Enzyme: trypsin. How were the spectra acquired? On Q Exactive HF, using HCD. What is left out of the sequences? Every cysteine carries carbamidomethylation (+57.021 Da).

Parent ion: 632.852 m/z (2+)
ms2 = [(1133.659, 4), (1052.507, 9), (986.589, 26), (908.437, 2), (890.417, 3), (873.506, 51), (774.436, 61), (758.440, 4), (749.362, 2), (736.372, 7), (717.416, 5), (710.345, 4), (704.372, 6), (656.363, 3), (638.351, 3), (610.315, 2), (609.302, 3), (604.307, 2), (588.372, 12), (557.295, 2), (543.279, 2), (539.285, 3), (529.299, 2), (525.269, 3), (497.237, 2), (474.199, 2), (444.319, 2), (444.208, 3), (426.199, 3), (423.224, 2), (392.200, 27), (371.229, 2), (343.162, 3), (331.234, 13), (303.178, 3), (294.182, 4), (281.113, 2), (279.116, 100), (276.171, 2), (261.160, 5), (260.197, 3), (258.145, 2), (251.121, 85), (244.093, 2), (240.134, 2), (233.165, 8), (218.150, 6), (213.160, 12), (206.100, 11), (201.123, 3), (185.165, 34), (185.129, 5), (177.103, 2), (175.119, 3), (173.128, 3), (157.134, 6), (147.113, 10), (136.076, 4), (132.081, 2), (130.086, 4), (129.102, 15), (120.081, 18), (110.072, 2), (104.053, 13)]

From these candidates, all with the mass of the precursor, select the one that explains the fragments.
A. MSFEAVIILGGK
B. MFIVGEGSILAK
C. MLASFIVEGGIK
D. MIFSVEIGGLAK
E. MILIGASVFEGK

B, MFIVGEGSILAK. Matched b and y ions stand at 3 for A, 12 for B, 3 for C, 6 for D and 2 for E.

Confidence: 99%
Explained peaks: 279.116 [b2], 251.121 [a2], 774.436 [y8], 873.506 [y9], 185.165 [int IV-CO], 392.200 [b3], 986.589 [y10], 120.081 [immonium F], 129.102 [y1-H2O], 331.234 [y3], 104.053 [immonium M], 588.372 [y6], 213.160 [int IV], 147.113 [y1], 233.165 [int FI-CO], 157.134 [int LA-CO], 218.150 [y2], 717.416 [y7], 261.160 [int FI], 185.129 [int LA], 1133.659 [y11], 130.086 [y1-NH3], 201.123 [y2-NH3], 343.162 [int VGEG], 371.229 [int GSIL], 444.319 [y4], 240.134 [int GSI-H2O], 244.093 [int GEG], 258.145 [int GSI]